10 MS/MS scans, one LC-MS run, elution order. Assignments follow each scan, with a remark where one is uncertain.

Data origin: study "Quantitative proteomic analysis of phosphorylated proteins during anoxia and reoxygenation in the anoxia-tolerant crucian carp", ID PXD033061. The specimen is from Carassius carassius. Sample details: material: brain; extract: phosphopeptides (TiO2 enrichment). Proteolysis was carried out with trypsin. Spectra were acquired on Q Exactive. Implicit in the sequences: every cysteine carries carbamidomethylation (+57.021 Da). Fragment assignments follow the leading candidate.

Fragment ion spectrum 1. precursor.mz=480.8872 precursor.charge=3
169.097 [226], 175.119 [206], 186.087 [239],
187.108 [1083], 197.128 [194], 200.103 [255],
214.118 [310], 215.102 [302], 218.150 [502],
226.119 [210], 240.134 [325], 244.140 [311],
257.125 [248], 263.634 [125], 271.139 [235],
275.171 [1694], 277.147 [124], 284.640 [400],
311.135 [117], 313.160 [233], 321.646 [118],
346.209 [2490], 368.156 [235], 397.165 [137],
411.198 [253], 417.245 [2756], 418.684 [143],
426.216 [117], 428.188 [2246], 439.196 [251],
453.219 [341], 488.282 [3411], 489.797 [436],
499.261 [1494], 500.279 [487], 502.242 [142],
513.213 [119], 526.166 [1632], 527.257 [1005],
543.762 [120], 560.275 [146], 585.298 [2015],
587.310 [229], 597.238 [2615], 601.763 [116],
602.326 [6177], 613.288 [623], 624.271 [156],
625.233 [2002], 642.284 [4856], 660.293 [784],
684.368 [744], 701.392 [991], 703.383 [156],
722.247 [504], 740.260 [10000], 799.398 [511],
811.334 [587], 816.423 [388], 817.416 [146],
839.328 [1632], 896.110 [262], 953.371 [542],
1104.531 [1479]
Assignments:
218.150: y2 +AK
275.171: y3 +G
346.209: y4 +A
417.245: y5 +A
488.282: y6 +A
602.326: y7 +N
701.392: y8 +V
816.423: y9 +D
244.140: b2 +SR
526.166: b4 +S[Phospho]D
625.233: b5 +V
740.260: b6 +D
839.328: b7 +V
953.371: b8 +N
585.298: y7-NH3
684.368: y8-NH3
799.398: y9-NH3
313.160: b3-H3PO4
428.188: b4-H3PO4
527.257: b5-H3PO4
642.284: b6-H3PO4
722.247: b6-H2O
321.646: b6-H3PO4²⁺
597.238: a5
811.334: a7
186.087: internal NA
187.108: internal DV-CO
200.103: internal AAG
214.118: internal VN
215.102: internal DV
257.125: internal NAA
271.139: internal AAAG
Best hit: SRS[Phospho]DVDVNAAAGAK
Certainty: strong
Alternatives: S[Phospho]RSDVDVNAAAGAK (very weak)
Positional isomers that this scan does not fully resolve.
Error: -0.6 ppm
Bond coverage: 10 of 13
Order not shown by the fragments: S1-R2, S3-D4, A13-K14

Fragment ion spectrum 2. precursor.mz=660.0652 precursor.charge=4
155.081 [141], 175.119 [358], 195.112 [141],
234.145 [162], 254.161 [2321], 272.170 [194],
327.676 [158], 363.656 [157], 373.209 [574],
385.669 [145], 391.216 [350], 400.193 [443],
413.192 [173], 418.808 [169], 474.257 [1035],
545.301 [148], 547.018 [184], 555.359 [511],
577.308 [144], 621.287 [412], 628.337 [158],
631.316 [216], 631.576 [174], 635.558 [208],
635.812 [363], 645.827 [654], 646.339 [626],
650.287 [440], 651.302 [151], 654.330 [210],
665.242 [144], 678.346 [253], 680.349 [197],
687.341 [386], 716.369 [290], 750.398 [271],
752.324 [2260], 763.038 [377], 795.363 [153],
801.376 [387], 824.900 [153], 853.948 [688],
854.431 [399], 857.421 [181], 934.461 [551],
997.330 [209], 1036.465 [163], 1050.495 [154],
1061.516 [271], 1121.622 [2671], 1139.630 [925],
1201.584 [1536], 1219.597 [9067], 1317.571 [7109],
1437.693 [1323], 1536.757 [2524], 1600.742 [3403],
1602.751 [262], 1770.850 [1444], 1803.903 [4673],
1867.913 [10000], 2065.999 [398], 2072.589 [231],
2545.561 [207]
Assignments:
175.119: y1 +R
545.301: y5
716.369: y8 +GGG
645.827: y13²⁺
1437.693: y14 +M[Oxidation]
1600.742: y15 +Y
857.421: y16²⁺ +I
1770.850: y17 +G
1867.913: y18 +P
934.461: y18²⁺
2065.999: y20 +PT
795.363: y22³⁺ +HT[Phospho]
254.161: b2 +RP
391.216: b3 +H
385.669: b6²⁺ +T[Phospho]PT
1536.757: y15-CH4SO
1803.903: y18-CH4SO
373.209: b3-H2O
474.257: b4-H3PO4
752.324: b6-H2O
Best hit: RPHT[Phospho]PTPGIYM[Oxidation]GRPTYGGGPSVSR
Certainty: strong
Alternatives: none
Error: -0.1 ppm
Bond coverage: 12 of 23
Order not shown by the fragments: R1-P2, P5-T6, G12-Y16, P20-S23

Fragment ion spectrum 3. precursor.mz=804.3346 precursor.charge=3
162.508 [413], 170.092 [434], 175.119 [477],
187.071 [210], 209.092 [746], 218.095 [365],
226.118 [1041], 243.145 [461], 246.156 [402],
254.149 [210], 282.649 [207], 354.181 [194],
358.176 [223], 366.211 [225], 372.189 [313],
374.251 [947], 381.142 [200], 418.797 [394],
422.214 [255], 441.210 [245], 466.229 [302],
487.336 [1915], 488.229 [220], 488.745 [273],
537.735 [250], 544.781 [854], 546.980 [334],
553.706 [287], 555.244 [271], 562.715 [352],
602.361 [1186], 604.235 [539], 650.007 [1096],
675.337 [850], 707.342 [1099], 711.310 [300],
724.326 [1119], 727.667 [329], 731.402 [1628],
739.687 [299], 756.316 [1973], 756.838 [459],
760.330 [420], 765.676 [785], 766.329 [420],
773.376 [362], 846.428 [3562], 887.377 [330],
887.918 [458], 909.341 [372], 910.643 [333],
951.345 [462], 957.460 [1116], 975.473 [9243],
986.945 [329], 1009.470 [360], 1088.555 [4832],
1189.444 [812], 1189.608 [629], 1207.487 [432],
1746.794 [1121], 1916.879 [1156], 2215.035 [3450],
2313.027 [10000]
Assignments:
175.119: y1 +R
246.156: y2 +A
374.251: y3 +K
487.336: y4 +I
602.361: y5 +D
731.402: y6 +E
366.211: y6²⁺
846.428: y7 +D
975.473: y8 +E
1088.555: y9 +I
544.781: y9²⁺
1189.608: y10 +T
243.145: b2 +NK
372.189: b3 +E
957.460: y8-H2O
887.918: y16-H3PO4²⁺
226.118: b2-NH3
354.181: b3-H2O
441.210: b4-H3PO4
909.341: b8-H3PO4
562.715: b10-H3PO4²⁺
Best hit: NKES[Phospho]TES[Phospho]ANTTIEDEDIKAR
Certainty: very weak
Alternatives: NKES[Phospho]T[Phospho]ESANTTIEDEDIKAR (very weak); NKES[Phospho]T[Phospho]ESANTTIEDEDLKAR (very weak)

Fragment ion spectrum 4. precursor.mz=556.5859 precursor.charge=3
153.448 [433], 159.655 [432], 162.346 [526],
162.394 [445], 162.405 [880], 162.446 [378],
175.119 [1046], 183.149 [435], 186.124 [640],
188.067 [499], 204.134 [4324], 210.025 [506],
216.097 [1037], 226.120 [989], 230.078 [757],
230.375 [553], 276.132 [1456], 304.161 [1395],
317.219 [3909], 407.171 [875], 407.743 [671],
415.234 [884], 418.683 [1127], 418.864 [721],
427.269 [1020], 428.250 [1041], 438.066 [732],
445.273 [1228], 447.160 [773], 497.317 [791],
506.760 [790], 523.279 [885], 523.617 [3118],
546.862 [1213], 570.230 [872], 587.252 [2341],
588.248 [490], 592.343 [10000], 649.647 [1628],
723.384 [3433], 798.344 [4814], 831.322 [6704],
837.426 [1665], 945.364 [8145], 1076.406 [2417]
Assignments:
204.134: y2 +GK
317.219: y3 +I
445.273: y4 +Q
592.343: y5 +F
723.384: y6 +M
837.426: y7 +N
587.252: b5
831.322: b7 +ED
945.364: b8 +N
1076.406: b9 +M
186.124: y2-H2O
427.269: y4-H2O
428.250: y4-NH3
570.230: b5-NH3
230.078: internal DN
276.132: internal FQ
407.171: internal MFQ
Best hit: SDRNNEDNMFQIGK
Certainty: very strong
Alternatives: none
Error: -0.6 ppm
Bond coverage: 7 of 13
Order not shown by the fragments: S1-N5, E6-D7, G13-K14

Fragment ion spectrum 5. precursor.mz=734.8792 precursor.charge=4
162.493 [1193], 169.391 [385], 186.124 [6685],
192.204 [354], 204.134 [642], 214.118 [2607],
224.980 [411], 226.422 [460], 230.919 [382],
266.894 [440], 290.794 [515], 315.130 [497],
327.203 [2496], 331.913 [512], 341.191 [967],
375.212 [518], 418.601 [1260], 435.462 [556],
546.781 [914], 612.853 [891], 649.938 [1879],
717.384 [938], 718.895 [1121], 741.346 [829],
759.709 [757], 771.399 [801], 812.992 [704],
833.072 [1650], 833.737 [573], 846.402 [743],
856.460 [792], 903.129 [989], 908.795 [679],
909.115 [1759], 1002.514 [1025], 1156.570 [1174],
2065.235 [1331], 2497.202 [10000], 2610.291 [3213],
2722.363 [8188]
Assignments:
204.134: y2 +GK
341.191: y3 +H
612.853: y11²⁺
718.895: y13²⁺ +PD
2497.202: y22
833.072: y22³⁺
2610.291: y23 +I
214.118: b2 +NV
327.203: b3 +I
186.124: a2
Best hit: NVIIWGNHSSTQYPDVHHAIVNLHGK
Certainty: strong
Alternatives: none
Error: +1.2 ppm
Bond coverage: 7 of 25
Order not shown by the fragments: N1-V2, W5-Y13, P14-D15, V16-L23, G25-K26

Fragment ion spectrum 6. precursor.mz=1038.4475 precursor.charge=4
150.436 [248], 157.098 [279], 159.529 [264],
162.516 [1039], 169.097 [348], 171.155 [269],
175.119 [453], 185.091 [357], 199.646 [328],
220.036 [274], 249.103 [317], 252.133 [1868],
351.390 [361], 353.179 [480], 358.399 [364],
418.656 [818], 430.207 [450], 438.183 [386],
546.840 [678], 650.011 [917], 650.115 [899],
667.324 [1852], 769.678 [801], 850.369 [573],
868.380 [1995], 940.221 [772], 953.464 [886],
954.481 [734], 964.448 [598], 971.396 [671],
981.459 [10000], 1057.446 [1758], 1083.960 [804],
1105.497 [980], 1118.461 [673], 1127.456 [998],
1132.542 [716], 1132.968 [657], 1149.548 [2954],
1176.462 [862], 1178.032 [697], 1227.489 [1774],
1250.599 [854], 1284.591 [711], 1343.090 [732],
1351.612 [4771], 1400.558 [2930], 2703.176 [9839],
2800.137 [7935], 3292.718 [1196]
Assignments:
175.119: y1 +R
971.396: y8
1132.968: y21²⁺
1176.462: y22²⁺ +S
2800.137: y26
1400.558: y26²⁺
1057.446: y30³⁺
430.207: b4
868.380: b8
981.459: b9 +L
1149.548: b11 +PA
1250.599: b12 +T
1083.960: y21-H3PO4²⁺
850.369: b8-H2O
964.448: b9-NH3
1132.542: b11-NH3
667.324: b13-H2O²⁺
953.464: a9
157.098: internal PS-CO
169.097: internal PA
185.091: internal PS
Best hit: SRGEYSSTLPATTPSYTSGTSPTSVSSMEDDSDSS[Phospho]PSRR
Certainty: weak
Alternatives: SRGEYSSTLPATTPSYTSGTSPTSVSSMEDDSDS[Phospho]SPSRR (very weak); SRGEYSSTLPATTPSYTSGTSPTSVSSMEDDSDSSPS[Phospho]RR (very weak); SRGEYSSTLPATTPSYTSGTSPTSVSSMEDDS[Phospho]DSSPSRR (very weak)
Positional isomers that this scan does not fully resolve.

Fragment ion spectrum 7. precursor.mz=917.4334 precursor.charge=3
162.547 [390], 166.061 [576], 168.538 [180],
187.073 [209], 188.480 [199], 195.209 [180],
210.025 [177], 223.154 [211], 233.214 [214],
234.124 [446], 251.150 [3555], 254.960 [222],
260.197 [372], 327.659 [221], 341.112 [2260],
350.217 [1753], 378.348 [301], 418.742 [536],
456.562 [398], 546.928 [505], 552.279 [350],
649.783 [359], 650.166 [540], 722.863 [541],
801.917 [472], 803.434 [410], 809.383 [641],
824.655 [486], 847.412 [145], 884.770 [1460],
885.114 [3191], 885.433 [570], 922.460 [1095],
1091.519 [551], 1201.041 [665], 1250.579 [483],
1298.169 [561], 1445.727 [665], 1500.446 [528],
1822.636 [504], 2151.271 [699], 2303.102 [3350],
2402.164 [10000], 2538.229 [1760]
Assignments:
260.197: y2 +LK
1201.041: y21²⁺
1250.579: y22²⁺ +V
251.150: b2 +IH
350.217: b3 +V
552.279: b5 +SD
809.383: b7 +QE
922.460: b8 +L
722.863: y13-H3PO4²⁺
2303.102: y21-H3PO4
2402.164: y22-H3PO4
223.154: a2
884.770: precursor-H3PO4³⁺
Best hit: IHVSDQELQSASASIDDS[Phospho]RLEELK
Certainty: very weak
Alternatives: IHVSDQELQSASAS[Phospho]IDDSRLEELK (very weak); IHVSDQELQSAS[Phospho]ASIDDSRLEELK (very weak)
Positional isomers that this scan does not fully resolve.

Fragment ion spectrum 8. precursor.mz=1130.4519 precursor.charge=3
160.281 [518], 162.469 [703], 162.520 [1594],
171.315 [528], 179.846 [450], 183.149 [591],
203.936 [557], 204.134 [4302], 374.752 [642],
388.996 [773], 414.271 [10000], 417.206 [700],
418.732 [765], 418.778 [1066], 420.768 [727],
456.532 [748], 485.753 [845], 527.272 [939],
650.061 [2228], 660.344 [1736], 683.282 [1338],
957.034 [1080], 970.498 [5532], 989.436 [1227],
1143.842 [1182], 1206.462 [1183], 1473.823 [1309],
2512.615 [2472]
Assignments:
204.134: y2 +GK
414.271: y4 +PL
660.344: y6 +DM
970.498: y9 +PNV
485.753: y9²⁺
527.272: y10-H3PO4²⁺
Best hit: ATVPTNYEDEEDEEEDEDQT[Phospho]PNVDMPLGK
Certainty: weak
Alternatives: none

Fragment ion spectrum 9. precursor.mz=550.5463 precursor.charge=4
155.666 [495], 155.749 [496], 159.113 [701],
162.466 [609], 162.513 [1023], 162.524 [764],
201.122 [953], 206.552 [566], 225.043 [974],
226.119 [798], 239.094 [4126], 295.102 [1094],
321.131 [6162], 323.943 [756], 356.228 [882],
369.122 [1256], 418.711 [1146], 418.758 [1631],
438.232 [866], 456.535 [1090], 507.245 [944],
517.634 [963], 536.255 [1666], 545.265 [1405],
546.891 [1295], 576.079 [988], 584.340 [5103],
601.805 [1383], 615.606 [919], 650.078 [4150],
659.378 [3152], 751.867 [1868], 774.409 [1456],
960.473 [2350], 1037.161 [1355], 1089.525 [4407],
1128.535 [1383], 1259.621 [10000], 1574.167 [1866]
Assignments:
659.378: y5
774.409: y6 +D
960.473: y8 +AD
1089.525: y9 +E
545.265: y9²⁺
601.805: y10²⁺ +I
1259.621: y11 +G
751.867: y14²⁺ +GSV
584.340: b5
356.228: y3-H2O
536.255: y9-H2O²⁺
201.122: a2
Best hit: DIKNILGSVGIEADDERLNK
Certainty: strong
Alternatives: none
Error: +0.8 ppm
Bond coverage: 8 of 19
Order not shown by the fragments: D1-I5, G7-V9, A13-D14, E16-K20

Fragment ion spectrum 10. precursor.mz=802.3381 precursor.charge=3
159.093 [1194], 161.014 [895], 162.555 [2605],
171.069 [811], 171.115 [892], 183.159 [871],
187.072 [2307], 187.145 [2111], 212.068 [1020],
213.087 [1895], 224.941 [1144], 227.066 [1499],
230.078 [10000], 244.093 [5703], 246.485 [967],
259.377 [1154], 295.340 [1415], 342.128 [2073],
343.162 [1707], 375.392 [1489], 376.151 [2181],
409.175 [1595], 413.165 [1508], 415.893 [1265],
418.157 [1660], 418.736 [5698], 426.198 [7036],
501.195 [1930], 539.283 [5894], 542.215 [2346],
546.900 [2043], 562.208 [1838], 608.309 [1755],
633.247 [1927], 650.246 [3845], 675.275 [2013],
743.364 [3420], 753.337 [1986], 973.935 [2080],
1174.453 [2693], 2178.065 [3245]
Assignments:
376.151: y4
562.208: y6 +GE
633.247: y7 +A
1174.453: y12
230.078: b2 +DN
343.162: b3 +L
743.364: b6 +TLW
244.093: y2-H2O
212.068: b2-H2O
426.198: b4-H2O
539.283: b5-H2O
187.072: internal GE
213.087: internal PD
342.128: internal PDE
413.165: internal APDE
418.157: internal TSDN
159.093: Imm-W
Best hit: DNLTLWTSDNAPDEAEAGEGGEN
Certainty: strong
Alternatives: none
Error: -0.6 ppm
Bond coverage: 7 of 22
Order not shown by the fragments: D1-N2, T4-W6, T7-A11, P12-E16, G18-E19, G20-N23